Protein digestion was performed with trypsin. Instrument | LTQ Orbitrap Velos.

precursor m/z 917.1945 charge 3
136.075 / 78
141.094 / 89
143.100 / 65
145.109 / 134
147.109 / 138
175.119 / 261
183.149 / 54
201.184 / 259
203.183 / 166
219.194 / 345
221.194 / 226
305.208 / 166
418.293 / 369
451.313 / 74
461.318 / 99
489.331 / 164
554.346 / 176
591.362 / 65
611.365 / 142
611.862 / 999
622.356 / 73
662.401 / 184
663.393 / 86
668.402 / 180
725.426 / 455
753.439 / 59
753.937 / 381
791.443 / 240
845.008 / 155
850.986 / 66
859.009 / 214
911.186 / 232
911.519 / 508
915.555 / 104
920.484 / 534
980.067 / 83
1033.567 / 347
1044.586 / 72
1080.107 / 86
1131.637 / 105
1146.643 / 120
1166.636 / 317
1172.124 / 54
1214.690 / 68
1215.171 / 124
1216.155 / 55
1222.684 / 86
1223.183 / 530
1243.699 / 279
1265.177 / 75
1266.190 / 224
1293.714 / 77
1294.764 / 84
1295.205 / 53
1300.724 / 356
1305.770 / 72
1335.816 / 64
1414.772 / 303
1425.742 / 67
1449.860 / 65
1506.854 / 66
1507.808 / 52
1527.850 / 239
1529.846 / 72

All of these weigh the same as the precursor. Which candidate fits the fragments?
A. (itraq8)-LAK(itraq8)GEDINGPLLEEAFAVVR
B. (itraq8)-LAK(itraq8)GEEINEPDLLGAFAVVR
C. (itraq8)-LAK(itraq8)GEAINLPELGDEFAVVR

The answer is A.

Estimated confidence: very high
What each peak is: y(1) = 175.119 | b(1) = 418.293 | b(3)++ = 461.318 | b(2) = 489.331 | b(5)++ = 554.346 | y(5) = 591.362 | b(6)++ = 611.862 | y(11)++ = 622.356 | y(6) = 662.401 | b(7)++ = 668.402 | b(8)++ = 725.426 | b(9)++ = 753.937 | y(7) = 791.443 | b(11)++ = 859.009 | prec-H2O+++ = 911.186 | prec-NH3+++ = 911.519 | b(12)++ = 915.555 | y(8) = 920.484 | b(13)++ = 980.067 | y(9) = 1033.567 | b(14)++ = 1044.586 | b(15)++ = 1080.107 | y(10) = 1146.643 | y(19)++ = 1166.636 | y(11) = 1243.699 | y(12) = 1300.724 | b(7) = 1335.816 | y(13) = 1414.772 | b(8) = 1449.860 | b(9) = 1506.854 | y(14) = 1527.850